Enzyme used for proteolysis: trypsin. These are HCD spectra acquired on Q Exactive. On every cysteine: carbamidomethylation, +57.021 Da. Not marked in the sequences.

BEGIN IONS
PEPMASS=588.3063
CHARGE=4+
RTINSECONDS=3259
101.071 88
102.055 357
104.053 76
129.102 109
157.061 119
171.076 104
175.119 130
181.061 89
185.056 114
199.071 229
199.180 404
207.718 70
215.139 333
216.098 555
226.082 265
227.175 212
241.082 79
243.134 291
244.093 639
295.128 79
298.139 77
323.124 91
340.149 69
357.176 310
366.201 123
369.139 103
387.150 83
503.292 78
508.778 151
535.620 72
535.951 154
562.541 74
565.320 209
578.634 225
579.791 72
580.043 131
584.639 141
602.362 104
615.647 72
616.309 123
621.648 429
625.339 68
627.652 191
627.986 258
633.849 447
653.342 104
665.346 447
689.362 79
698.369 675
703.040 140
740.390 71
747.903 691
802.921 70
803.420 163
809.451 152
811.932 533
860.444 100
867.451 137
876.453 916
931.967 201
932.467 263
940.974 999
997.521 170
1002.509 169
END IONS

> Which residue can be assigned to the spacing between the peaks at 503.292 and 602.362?
Measured gap 99.070 versus residue mass 99.068: a match to valine (V).

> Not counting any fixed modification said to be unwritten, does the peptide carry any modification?
No, nothing to report.

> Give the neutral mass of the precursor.
(m/z − 1.00728) × 4 = 2349.196 Da.

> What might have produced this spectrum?
NELLEEQVEHIREEVSQLR, 99%

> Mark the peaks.
940.974 y(15)(2+), 876.453 y(14)(2+), 747.903 y(12)(2+), 698.369 y(11)(2+), 244.093 b(2), 216.098 a(2), 811.932 y(13)(2+), 633.849 y(10)(2+), 665.346 y(16)(3+), 199.180 int(LL-CO), 102.055 E immonium, 215.139 int(EL-CO), 357.176 b(3), 243.134 int(EL), 226.082 b(2)-H2O, 932.467 y(15)-NH3(2+), 627.986 y(15)(3+) iso1, 227.175 int(LL), 565.320 y(9)(2+), 931.967 y(15)-H2O(2+), 627.652 y(15)(3+), 997.521 y(16)(2+), 803.420 y(13)-NH3(2+), 508.778 y(8)(2+), 584.639 y(14)(3+), 703.040 y(17)(3+), 867.451 y(14)-H2O(2+), 175.119 y(1), 366.201 y(6)(2+), 602.362 y(5), 369.139 int(EEQ-H2O), 860.444 y(7), 101.071 Q immonium, 387.150 int(EEQ), 689.362 y(11)-H2O(2+), 503.292 y(4), 802.921 y(13)-H2O(2+), 340.149 b(3)-NH3, 625.339 y(10)-NH3(2+)